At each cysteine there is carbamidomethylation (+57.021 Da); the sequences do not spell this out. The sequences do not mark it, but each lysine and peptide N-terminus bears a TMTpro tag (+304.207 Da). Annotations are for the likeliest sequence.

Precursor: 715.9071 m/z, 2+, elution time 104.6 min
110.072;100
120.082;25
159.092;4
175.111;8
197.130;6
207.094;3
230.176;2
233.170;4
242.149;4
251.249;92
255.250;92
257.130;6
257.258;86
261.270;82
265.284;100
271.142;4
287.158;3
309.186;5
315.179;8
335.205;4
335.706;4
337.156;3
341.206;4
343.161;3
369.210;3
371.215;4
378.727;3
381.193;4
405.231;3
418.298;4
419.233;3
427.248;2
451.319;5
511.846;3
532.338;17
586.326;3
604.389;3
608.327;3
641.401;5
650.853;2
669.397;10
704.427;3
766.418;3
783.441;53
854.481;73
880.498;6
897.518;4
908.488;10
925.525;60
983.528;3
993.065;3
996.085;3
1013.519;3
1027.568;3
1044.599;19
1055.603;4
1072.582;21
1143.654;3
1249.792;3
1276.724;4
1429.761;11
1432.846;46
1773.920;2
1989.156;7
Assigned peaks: 1013.519 [y9], 418.298 [b1], 532.338 [b2], 669.397 [b3], 783.441 [b4], 854.481 [b5], 925.525 [b6], 1072.582 [b7], 586.326 [b8(2+)], 242.149 [y2-H2O], 766.418 [b4-NH3], 419.233 [b5-NH3(2+)], 908.488 [b6-NH3], 641.401 [a3], 897.518 [a6], 110.072 [imm H], 120.082 [imm F]
Possible peptides:
* LNHNAAFVQI, 0.99
Mods: only the fixed ones; Calculated monoisotopic mass: 1429.8002 Da; Error: -0.4 ppm; Bonds covered: 8 of 9; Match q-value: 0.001; Protein match: Elongation factor G, mitochondrial (Gfm1, G3I518); Protein positions: 195-204; Species: Cricetulus griseus; Measured neutral mass: 1429.800 Da; Residues whose order the peaks leave open: Q9-I10

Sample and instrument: Origin (species): Cricetulus griseus. The sample: run type: fraction series; strain: CHO-K1 GS; material: cells; extract: tryptic peptides, high pH reversed-phase fraction; fraction: fraction 3. The protease here was trypsin. The mass spectrometer was timsTOF Pro.